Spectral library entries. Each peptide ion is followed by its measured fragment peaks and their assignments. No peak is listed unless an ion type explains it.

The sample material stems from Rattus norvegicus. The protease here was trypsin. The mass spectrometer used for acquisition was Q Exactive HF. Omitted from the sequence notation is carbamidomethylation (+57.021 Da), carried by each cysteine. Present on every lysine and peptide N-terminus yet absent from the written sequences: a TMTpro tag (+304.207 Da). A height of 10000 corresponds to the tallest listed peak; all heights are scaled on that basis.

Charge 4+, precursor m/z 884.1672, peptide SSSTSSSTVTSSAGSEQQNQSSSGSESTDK
1011.492(10000) (b8-H2O+)
1110.561(6978) (b9-H2O+)
754.433(6211) (y4+)
1229.619(5825) (b10+)
566.347(5034) (y2+)
451.320(4509) (y1+)
1029.504(4338) (b8+)
823.412(4221) (b6-H2O+)
1128.572(3870) (b9+)
667.396(3599) (y3+)
1288.621(3564) (y10+)
841.422(3323) (b6+)
1027.522(3113) (y7+)
910.444(2881) (b7-H2O+)
1114.556(2791) (y8+)
1201.588(2494) (y9+)
928.454(2178) (b7+)
736.380(2069) (b5-H2O+)
970.502(1820) (y6+)
667.357(1771) (b4+)
1211.609(1581) (b10-H2O+)
1530.725(1257) (y12+)
1298.639(1193) (b11-H2O+)
240.098(1155) (int. EQ-H2O)
649.348(1030) (b4-H2O+)
1270.608(968) (y10-H2O+)
258.109(854) (int. EQ)
566.312(811) (b3+)
1385.674(801) (b12-H2O+)
243.109(732) (int. QN)
1768.823(727) (y14-H2O+)
1183.577(696) (y9-H2O+)
1456.709(607) (b13-H2O+)
865.460(600) (y5-H2O+)
1416.685(594) (y11+)
754.391(589) (b5+)
201.123(541) (int. TV)
217.082(533) (int. SE)
305.215(528) (cleaved tag)
1096.546(513) (y8-H2O+)
1399.660(509) (y11-NH3+)
Reliability: 99%

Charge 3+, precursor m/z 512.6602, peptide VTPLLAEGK
715.467(10000) (b4+)
508.341(5405) (y2+)
505.331(4600) (b2+)
637.384(2377) (y3+)
708.421(2073) (y4+)
487.320(1929) (b2-H2O+)
687.473(1613) (a4+)
404.283(1559) (b1+)
451.320(1254) (y1+)
584.373(1248) (b3-H2O+)
828.551(1195) (b5+)
619.374(925) (y3-H2O+)
602.383(875) (b3+)
173.092(613) (int. AE-CO)
305.214(562) (cleaved tag)
201.087(540) (int. AE)
574.389(436) (a3+)
226.164(399) (y1++)
376.288(346) (a1+)
821.506(340) (y5+)
800.557(318) (a5+)
157.134(307) (int. LA-CO)
185.128(284) (int. LA)
183.149(244) (int. PL-CO)
899.587(235) (b6+)
211.144(181) (int. PL)
Reliability: 99%

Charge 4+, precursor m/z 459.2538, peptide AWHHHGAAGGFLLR
110.071(10000) (H immonium)
120.081(8535) (F immonium)
1030.529(7681) (b6+)
401.287(5317) (y3+)
699.390(4185) (b3+)
288.203(3708) (y2+)
662.398(3645) (y6+)
1101.566(3472) (b7+)
175.119(3333) (y1+)
945.512(2417) (a5+)
1286.646(2175) (b10+)
1073.571(2109) (a7+)
376.252(2014) (b1+)
808.454(1840) (a4+)
605.377(1736) (y5+)
733.436(1713) (y7+)
671.395(1677) (a3+)
418.728(1652) (b4++)
973.507(1626) (b5+)
836.448(1516) (b4+)
548.355(1409) (y4+)
305.214(1232) (cleaved tag)
562.330(1136) (b2+)
159.092(1085) (W immonium)
1002.534(1030) (a6+)
271.177(945) (y2-NH3+)
861.494(934) (y9+)
1229.625(853) (b9+)
275.125(778) (int. HH)
487.257(745) (b5++)
195.088(707) (int. HG)
158.092(639) (y1-NH3+)
1172.602(627) (b8+)
1258.651(601) (a10+)
384.261(489) (y3-NH3+)
998.553(437) (y10+)
262.118(428) (int. GGF)
804.473(383) (y8+)
Reliability: 99%